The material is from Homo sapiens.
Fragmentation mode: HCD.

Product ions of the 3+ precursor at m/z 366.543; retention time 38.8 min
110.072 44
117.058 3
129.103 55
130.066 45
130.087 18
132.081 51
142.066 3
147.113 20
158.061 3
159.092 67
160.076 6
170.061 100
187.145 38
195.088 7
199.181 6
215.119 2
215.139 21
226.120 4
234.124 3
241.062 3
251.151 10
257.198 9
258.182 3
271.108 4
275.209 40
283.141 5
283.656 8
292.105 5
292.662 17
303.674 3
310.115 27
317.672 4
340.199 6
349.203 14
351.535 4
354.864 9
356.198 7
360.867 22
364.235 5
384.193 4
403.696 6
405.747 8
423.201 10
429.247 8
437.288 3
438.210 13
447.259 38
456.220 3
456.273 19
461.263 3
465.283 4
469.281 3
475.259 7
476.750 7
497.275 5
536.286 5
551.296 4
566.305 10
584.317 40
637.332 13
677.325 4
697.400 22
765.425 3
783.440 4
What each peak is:
m/z 147.113: y1 +K
m/z 275.209: y2 +K
m/z 447.259: y4 +GD
m/z 584.317: y5 +H
m/z 292.662: y5²⁺
m/z 697.400: y6 +I
m/z 349.203: y6²⁺
m/z 405.747: y7²⁺ +L
m/z 456.273: y8²⁺ +T
m/z 129.103: y1-H2O
m/z 130.087: y1-NH3
m/z 257.198: y2-H2O
m/z 258.182: y2-NH3
m/z 429.247: y4-H2O
m/z 566.305: y5-H2O
m/z 283.656: y5-H2O²⁺
m/z 340.199: y6-H2O²⁺
m/z 360.867: prec-NH3³⁺
m/z 187.145: int(TL-CO)
m/z 195.088: int(HG)
m/z 215.139: int(TL)
m/z 251.151: int(IH)
m/z 310.115: int(HGD)
m/z 364.235: int(LIH)
m/z 423.201: int(IHGD)
m/z 438.210: int(HGDK)
m/z 465.283: int(TLIH)
m/z 110.072: immonium H
m/z 159.092: immonium W
Match: WTLIHGDKK
Reliability: 99%
Other candidates: none found
Chemical formula: C51H80N14O13; Calculated monoisotopic mass: 1096.6029 Da; Intensity explained: 64%; Bond coverage: 7 of 8; Source protein: Cytosolic 10-formyltetrahydrofolate dehydrogenase (ALDH1L1, O75891); Location: 121-129; Protein's organism: Homo sapiens; Observed mass: 1096.607 Da